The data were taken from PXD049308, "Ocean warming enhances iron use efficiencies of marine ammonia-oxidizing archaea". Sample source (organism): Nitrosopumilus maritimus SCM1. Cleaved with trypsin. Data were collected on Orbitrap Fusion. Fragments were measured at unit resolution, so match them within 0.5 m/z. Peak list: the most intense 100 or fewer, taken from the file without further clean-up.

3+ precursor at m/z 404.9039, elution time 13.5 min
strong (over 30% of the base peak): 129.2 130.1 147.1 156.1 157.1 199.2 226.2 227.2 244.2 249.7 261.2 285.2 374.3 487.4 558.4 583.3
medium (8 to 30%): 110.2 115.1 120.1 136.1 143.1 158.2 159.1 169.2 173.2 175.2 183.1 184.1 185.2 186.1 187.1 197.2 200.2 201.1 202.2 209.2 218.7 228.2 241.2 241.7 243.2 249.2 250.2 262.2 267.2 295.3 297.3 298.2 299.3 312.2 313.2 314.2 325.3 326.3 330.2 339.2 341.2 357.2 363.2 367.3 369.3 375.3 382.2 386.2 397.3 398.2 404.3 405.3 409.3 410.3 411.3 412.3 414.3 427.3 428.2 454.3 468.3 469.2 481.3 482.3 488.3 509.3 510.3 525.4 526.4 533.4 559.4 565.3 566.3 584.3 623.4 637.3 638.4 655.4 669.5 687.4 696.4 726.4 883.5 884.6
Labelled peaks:
ion	m/z
y1 +K	147.1
y2 +N	261.2
y3 +L	374.3
y4 +L	487.4
y5 +A	558.4
y6 +E	687.4
y8 +PV	883.5
b3 +SNK	330.2
b4 +P	427.3
b5 +V	526.4
b6 +E	655.4
b7 +A	726.4
y1-H2O	129.2
y2-H2O	243.2
y3-NH3	357.2
b2-H2O	184.1
b3-H2O	312.2
b3-NH3	313.2
b4-H2O	409.3
b4-NH3	410.3
y4++ or y2-NH3	244.2
y3 iso1	375.3
y4 iso1	488.3
y5 iso1	559.4
y8 iso1	884.6
What it could be:
* SNKPVEALLNK (very strong)
Calculated mass: 1211.6874 Da
Mass error: +2.0 ppm
Matched intensity: 34%
Bonds covered: 8 of 10
From protein: Protein translocase subunit SecY (secY, A9A599)
Protein positions: 401-411
Organism: Nitrosopumilus maritimus
Measured neutral mass: 1211.690 Da